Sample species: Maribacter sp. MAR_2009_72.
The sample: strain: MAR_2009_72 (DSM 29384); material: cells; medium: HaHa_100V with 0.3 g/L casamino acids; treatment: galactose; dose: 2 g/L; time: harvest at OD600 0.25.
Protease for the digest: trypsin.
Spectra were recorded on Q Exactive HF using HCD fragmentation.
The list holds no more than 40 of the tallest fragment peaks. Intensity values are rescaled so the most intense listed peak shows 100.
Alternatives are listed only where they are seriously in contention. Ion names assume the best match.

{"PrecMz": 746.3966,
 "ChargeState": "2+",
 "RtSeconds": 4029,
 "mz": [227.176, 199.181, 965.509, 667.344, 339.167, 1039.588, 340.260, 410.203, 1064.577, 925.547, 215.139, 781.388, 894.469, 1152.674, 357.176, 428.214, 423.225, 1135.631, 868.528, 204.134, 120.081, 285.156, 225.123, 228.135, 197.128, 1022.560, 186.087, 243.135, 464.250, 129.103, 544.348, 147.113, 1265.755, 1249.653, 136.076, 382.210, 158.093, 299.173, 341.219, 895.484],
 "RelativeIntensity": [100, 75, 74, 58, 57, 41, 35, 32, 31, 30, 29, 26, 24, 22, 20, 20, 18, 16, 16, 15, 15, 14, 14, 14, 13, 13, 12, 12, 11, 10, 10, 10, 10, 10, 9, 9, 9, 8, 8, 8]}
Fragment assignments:
965.509,y8
667.344,y5
339.167,b3-H2O
410.203,b4-H2O
1064.577,y9
215.139,a2
781.388,y6
894.469,y7
357.176,b3
428.214,b4
423.225,y3
120.081,immonium F
285.156,int. NAV
225.123,b2-H2O
228.135,int. LN
186.087,int. NA
243.135,b2
129.103,y1-H2O
147.113,y1
1249.653,y11
158.093,int. NA-CO
299.173,int. LNA
Candidate: ELNAVAINPFFEK
Confidence: very strong
Next best: none in contention
Modifications: none
Intensity explained: 54%
Cleavages seen: 9 of 12
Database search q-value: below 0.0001
Observed mass: 1490.779 Da
Residues whose order the peaks leave open: E1-L2, P9-F10, F11-E12
Probably co-isolated: IIIINGPNLNLLGK (2+), giving y2 204.134, b2 227.176, b3 340.260, y5 544.348, y8 868.528, y9 925.547, y10 1039.588, y11 1152.674, y12 1265.755